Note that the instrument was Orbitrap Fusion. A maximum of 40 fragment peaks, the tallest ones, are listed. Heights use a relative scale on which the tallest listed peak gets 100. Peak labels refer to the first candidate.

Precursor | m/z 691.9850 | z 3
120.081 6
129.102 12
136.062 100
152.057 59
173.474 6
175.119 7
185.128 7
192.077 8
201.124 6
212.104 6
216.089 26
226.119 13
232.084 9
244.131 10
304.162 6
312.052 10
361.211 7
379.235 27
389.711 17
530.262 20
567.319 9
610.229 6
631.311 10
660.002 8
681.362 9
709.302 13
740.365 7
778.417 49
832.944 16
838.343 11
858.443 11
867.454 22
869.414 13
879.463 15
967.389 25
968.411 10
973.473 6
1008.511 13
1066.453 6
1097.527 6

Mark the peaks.
120.081 (Imm-F), 185.128 (y1), 379.235 (y3), 389.711 (y7(2+)), 567.319 (y5), 610.229 (b4), 681.362 (y6), 709.302 (b5), 740.365 (b6-H3PO4), 778.417 (y7), 838.343 (b6), 869.414 (b7-H3PO4), 879.463 (y8), 967.389 (b7), 1008.511 (y9), 1066.453 (b8), 1097.527 (b9-H3PO4)

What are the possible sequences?
R(+10)S(ph)FEVEEVETPNSTPPR(+10)
ID confidence: high, 99%

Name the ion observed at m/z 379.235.
Peak m/z 379.235 -> y3: the last 3 residues (PPR), charge 1+.

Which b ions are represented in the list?
b4, b5, b6, b7 and b8.